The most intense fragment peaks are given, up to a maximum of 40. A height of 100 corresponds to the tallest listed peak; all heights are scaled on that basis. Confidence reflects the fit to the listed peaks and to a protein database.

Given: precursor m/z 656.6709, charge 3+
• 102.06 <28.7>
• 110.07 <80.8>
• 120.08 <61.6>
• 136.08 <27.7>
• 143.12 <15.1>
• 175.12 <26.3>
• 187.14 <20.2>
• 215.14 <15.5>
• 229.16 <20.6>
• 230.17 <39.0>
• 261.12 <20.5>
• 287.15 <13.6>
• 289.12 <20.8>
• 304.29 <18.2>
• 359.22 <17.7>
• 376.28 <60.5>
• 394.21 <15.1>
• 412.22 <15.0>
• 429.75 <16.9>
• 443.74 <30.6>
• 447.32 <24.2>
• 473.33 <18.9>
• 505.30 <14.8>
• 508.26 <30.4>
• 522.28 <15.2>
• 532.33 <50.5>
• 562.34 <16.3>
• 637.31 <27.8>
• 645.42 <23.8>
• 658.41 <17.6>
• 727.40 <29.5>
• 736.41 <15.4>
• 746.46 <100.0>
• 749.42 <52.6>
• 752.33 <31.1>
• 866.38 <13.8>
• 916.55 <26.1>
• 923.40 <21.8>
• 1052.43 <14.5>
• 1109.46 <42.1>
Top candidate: [TMT6plex]-EYDDNGEGITIFRPL, confident, 99%
Modifications: a TMT 6/10/11-plex tag on the N-terminus; Theoretical neutral mass: 1966.9839 Da; Explained intensity: 52%; Bonds covered: 12 of 14; Protein: Protein disulfide-isomerase A3 (Pdia3, P11598); Location: 195-209; Taxon: Rattus norvegicus; Residues the ladder does not order: F12-R13, P14-L15
Interpreted peaks: 102.06: immonium E, 120.08: immonium F, 136.08: immonium Y, 187.14: internal IT-CO, 215.14: internal IT, 229.16: y2, 230.17: intact tag, 359.22: b1, 522.28: b2, 532.33: y4, 637.31: b3, 645.42: y5, 746.46: y6, 752.33: b4, 866.38: b5, 916.55: y8, 923.40: b6, 1052.43: b7, 1109.46: b8

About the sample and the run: Sample organism: Rattus norvegicus. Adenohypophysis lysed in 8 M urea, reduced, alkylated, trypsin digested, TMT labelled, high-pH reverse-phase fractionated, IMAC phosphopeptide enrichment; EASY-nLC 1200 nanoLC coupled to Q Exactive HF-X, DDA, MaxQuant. Sample conditions: material: adenohypophysis; multiplexed conditions: negative control and GnRH (gonadorelin) treated. Protease: trypsin. Fragmentation type: HCD.